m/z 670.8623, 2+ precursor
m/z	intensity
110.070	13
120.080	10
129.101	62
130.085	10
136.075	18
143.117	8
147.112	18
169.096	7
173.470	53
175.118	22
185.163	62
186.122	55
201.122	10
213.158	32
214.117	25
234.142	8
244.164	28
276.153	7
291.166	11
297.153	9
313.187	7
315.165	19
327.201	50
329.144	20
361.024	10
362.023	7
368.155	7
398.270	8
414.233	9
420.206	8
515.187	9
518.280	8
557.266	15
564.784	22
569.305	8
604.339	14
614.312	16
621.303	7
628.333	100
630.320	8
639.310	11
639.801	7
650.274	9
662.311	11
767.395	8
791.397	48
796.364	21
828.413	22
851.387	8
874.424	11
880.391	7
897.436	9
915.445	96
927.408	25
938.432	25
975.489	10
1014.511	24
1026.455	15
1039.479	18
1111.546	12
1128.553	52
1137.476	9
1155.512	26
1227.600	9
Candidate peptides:
  IVNVSSLAHESGK [confident]
Modified residues: none; Monoisotopic mass: 1339.7096 Da; Explained intensity: 47%; Bond coverage: 10 of 12; Organism: Labeo rohita; Neutral mass: 1339.710 Da
Assignments: 147.112: y1, 291.166: y3, 420.206: y4, 557.266: y5, 828.413: y8, 915.445: y9, 1014.511: y10, 1128.553: y11, 564.784: y11^2+, 1227.600: y12, 614.312: y12^2+, 213.158: b2, 327.201: b3, 569.305: b11^2+, 129.101: y1-H2O, 130.085: y1-NH3, 186.122: y2-H2O, 897.436: y9-H2O, 1111.546: y11-NH3, 185.163: a2, 313.187: internal VNV, 110.070: imm(H)

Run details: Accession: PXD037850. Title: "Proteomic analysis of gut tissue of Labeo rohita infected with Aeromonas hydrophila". Sample source (organism): Labeo rohita. Recorded for this sample: material: intestine tissue; treatment: vehicle (PBS injection); time: 48 hours post infection. The proteins had been digested by trypsin. Acquisition: HCD on Orbitrap Fusion.